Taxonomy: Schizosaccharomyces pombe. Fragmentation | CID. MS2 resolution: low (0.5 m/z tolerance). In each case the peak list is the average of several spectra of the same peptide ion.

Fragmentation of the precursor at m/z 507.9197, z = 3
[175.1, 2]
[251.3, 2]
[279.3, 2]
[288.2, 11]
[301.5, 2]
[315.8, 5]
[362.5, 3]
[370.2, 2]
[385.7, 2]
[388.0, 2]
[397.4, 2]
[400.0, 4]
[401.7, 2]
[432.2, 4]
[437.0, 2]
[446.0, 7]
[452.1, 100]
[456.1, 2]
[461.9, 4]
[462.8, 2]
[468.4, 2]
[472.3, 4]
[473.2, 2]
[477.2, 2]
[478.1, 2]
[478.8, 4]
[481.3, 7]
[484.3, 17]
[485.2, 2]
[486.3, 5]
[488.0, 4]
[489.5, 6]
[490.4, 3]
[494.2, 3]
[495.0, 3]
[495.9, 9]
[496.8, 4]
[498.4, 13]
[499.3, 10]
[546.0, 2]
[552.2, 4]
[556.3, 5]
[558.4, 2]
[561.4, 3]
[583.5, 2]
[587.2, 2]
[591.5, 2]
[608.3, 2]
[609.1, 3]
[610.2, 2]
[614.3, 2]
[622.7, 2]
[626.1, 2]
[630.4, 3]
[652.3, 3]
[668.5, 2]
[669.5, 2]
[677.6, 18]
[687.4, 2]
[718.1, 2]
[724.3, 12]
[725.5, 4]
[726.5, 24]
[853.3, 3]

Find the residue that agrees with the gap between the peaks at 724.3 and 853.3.
Observed difference: 129.0. Matching residue: glutamate (E). Residue mass: 129.0.

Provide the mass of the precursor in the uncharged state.
The value is 1520.737 Da, the product of (m/z − 1.00728) and 3.

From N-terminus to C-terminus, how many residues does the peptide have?
12 residues long.

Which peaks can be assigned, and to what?
y3 432.2 | y5 724.3 | y6 853.3 | y8(2+) 552.2 | y10(2+) 677.6 | y10(3+) 452.1 | b5 556.3 | b6 669.5 | b8(2+) 481.3 | b3-H2O 288.2

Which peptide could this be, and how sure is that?
* APHIHIEYEQER - 99%